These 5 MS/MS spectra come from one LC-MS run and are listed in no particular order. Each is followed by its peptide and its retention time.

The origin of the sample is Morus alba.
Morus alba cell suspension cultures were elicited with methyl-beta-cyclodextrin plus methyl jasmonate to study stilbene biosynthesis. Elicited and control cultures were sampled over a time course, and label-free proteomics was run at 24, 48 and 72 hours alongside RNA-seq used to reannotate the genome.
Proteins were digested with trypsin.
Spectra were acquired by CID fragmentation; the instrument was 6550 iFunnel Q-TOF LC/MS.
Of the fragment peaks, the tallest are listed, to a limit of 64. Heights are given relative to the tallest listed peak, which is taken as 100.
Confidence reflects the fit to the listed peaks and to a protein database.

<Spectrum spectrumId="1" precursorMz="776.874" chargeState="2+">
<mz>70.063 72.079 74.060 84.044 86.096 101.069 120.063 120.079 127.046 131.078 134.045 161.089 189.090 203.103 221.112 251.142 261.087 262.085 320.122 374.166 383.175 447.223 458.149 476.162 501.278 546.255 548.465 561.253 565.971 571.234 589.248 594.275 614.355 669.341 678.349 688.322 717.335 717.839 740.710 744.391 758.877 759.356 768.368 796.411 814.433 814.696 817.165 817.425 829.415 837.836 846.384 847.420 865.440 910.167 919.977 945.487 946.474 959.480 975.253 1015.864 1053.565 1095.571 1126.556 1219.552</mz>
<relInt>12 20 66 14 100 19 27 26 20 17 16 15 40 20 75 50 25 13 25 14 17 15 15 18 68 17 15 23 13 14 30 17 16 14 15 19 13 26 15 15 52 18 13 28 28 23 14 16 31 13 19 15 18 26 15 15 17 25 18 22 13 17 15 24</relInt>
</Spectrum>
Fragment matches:
86.096 Imm-L/I
221.112 y2
74.060 a1
189.090 b2
589.248 b6
120.063 y1
959.480 b10
1219.552 b12
561.253 a6
72.079 Imm-V
203.103 y2-H2O
688.322 b7
846.384 b9
476.162 b5
865.440 y8
946.474 y9-H2O
594.275 y5
458.149 b5-H2O
847.420 y8-H2O
84.044 Imm-E-H2O
571.234 b6-H2O
768.368 parent-NH3++
Match: TSDGDIVSAIMELTT (99%)
Elution time: 103.2 minutes

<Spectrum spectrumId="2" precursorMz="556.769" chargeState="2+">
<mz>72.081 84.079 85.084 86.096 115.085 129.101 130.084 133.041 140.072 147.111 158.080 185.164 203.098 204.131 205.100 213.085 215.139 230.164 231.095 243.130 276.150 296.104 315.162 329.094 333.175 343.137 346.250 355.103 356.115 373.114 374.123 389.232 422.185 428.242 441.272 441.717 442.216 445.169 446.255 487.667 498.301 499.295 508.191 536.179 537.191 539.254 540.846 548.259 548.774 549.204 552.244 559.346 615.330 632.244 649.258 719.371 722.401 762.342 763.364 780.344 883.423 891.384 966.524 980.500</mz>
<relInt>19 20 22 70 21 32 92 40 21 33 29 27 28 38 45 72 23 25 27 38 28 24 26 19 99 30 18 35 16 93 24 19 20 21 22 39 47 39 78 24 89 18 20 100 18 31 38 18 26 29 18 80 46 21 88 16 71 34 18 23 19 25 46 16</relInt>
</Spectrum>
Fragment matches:
536.179 b4-H2O
333.175 y3
373.114 b3-H2O
130.084 y1-NH3
649.258 b5-H2O
559.346 y5
446.255 y4
213.085 b2-H2O
722.401 y6
86.096 Imm-L/I
133.041 Imm-C(cam)
441.717 y7++
204.131 y2
243.130 internal LE
762.342 b6-H2O
147.111 y1
129.101 y1-H2O
203.098 a2
231.095 b2
315.162 y3-H2O
891.384 b7-H2O
780.344 b6
428.242 y4-H2O
84.079 Imm-K-NH3
Match: ETC[Carbamidomethyl]YLLEGK (99%)
Elution time: 37.0 minutes

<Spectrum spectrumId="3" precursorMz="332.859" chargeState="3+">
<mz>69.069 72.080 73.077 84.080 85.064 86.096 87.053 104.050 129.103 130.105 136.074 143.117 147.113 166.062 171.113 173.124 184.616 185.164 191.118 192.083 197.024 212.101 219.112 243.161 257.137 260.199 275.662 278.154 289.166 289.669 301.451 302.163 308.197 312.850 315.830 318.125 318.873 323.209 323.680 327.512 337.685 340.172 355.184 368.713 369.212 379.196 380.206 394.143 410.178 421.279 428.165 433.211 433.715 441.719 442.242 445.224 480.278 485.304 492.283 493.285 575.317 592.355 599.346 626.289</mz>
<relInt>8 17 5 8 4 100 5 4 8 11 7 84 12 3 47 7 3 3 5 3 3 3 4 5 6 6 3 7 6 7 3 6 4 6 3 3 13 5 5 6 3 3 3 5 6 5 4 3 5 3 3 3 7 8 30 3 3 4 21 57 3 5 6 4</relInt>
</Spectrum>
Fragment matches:
86.096 Imm-L/I
442.242 y7++
147.113 y1
84.080 Imm-K-NH3
129.103 y1-H2O
260.199 y2
599.346 y5
368.713 y6++
243.161 y4++
485.304 y4
380.206 b3-H2O
Match: IFHNPQIK (99%)
Elution time: 23.6 minutes

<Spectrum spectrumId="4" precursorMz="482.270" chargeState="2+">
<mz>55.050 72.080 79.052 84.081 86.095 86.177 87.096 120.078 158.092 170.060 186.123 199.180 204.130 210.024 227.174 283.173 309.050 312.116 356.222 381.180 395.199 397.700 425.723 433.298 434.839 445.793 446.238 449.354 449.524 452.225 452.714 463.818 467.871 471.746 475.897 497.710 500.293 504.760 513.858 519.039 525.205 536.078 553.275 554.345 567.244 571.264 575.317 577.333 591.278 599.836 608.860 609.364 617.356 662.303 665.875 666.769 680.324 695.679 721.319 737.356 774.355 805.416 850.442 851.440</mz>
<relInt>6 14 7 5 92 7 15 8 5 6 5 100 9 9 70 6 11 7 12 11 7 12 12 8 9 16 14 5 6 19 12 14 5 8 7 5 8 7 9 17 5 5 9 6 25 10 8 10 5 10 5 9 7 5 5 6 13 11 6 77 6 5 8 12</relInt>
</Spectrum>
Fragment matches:
199.180 a2
86.095 Imm-L/I
737.356 y7
227.174 b2
567.244 y5
452.225 y4
680.324 y6
425.723 y8++
850.442 y8
395.199 y3
158.092 y1-NH3
Match: ILGIDGGYR (99%)
Elution time: 44.2 minutes

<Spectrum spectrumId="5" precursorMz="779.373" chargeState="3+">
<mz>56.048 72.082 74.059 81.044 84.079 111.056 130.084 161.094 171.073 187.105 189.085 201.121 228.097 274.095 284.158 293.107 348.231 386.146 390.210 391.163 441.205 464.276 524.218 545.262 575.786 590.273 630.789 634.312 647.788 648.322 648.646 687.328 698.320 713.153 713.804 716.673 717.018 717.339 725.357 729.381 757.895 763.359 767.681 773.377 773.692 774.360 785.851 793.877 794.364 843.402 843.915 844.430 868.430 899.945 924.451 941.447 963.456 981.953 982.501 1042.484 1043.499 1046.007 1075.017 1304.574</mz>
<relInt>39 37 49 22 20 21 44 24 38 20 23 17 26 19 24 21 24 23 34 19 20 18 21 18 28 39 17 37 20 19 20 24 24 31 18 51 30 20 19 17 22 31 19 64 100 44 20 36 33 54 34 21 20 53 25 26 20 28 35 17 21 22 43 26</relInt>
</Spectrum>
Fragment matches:
773.692 parent-NH3+++
773.377 parent-H2O+++
843.402 y15++
899.945 y16++
716.673 y19+++
74.059 y1++
130.084 y1-NH3
590.273 y10++
171.073 b2-H2O
72.082 Imm-V
793.877 y14++
794.364 y7
763.359 b14-NH3++
228.097 b3-H2O
941.447 y8
161.094 a2
189.085 b2
1046.007 y18++
84.079 Imm-K-NH3
725.357 y13++
1042.484 y9
Match: TSGEYLVHNGVHTFAC[Carbamidomethyl]SETVK (99%)
Elution time: 44.4 minutes